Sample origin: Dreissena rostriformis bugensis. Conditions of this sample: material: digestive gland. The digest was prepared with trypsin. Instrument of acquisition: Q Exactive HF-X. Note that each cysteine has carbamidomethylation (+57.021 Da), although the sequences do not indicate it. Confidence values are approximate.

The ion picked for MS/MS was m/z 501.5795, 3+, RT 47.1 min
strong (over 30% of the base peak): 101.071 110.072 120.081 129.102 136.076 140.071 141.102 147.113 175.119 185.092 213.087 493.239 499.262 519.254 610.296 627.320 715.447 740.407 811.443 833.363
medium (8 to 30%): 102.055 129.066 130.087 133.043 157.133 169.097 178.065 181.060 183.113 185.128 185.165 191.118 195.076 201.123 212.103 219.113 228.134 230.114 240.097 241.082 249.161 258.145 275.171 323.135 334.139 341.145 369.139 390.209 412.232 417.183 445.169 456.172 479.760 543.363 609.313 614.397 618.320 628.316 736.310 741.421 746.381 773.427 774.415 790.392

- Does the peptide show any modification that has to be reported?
  No, none.

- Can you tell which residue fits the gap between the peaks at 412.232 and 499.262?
  The two peaks differ by 87.030; this matches serine (S), residue mass 87.032.

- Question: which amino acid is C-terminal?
  Lysine (K)

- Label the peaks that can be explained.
  y1 +K: 147.113
y2 +Q: 275.171
y3 +H: 412.232
y4 +S: 499.262
y5 +Q: 627.320
y6 +L: 740.407
y7 +A: 811.443
y8²⁺ +F: 479.760
y1-H2O: 129.102
y1-NH3: 130.087
y2-NH3: 258.145
y5-H2O: 609.313
y5-NH3: 610.296
b2-H2O: 213.087
b3-H2O: 341.145
b4-H2O: 456.172
a1: 102.055
int. DAF: 334.139
immonium Q: 101.071
immonium H: 110.072
immonium F: 120.081

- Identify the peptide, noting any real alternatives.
  - ETQDAFALQSHQK | 99%

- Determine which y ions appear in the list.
  y1, y2, y3, y4, y5, y6, y7 and y8.

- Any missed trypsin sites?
  No missed cleavages.

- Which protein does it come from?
  Uncharacterized protein (DPMN_062442, A0A9D4C8T1, Dreissena polymorpha), residues 198 to 210; it is shared, with other genes numbering 1.